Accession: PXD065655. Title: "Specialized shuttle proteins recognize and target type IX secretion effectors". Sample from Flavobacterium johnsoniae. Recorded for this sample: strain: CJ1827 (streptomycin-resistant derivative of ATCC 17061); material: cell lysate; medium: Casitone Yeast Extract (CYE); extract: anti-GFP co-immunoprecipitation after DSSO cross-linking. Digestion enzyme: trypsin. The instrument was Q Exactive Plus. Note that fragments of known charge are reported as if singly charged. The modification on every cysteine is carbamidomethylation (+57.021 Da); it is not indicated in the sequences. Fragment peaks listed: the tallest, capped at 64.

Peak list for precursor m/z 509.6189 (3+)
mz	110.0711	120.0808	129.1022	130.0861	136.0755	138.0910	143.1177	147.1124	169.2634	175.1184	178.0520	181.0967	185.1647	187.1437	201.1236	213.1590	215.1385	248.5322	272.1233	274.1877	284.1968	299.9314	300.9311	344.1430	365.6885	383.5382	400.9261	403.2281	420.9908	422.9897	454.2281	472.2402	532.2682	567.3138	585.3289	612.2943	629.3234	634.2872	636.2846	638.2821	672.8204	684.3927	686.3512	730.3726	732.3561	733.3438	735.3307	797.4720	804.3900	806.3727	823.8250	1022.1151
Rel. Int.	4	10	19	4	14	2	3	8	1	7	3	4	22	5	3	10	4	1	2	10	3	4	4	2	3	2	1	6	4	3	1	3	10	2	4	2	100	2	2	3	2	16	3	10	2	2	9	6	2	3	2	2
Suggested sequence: IVKDVEITPEEVR (98%)
Formula: C67H115N17O23
Bonds covered: 8 of 12
Precursor neutral mass: 1525.835 Da
Stretches of unproven order: I1-V2, K3-E6
Peaks accounted for: 175.1184 = y1, 185.1647 = a2, 187.1437 = int IT-CO, 213.1590 = b2, 215.1385 = int IT, 274.1877 = y2, 344.1430 = int DVE, 365.6885 = y6^2, 403.2281 = y3, 472.2402 = int KDVE, 532.2682 = y4, 612.2943 = y5-NH3, 629.3234 = y5, 684.3927 = b6, 730.3726 = y6, 797.4720 = b7